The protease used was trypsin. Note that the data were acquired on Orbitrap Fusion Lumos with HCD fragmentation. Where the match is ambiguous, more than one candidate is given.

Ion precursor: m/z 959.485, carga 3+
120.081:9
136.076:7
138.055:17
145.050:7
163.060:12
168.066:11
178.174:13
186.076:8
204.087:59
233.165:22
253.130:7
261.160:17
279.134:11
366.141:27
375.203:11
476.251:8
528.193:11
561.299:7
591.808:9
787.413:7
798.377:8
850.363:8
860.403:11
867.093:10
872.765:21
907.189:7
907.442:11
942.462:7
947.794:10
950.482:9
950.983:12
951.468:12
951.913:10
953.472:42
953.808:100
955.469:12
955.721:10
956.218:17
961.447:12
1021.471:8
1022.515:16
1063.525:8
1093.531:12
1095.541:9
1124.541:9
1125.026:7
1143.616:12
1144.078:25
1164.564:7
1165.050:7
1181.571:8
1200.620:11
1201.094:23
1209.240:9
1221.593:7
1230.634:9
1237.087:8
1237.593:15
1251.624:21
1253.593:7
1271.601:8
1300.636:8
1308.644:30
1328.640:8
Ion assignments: none
Suggested sequence: no confident match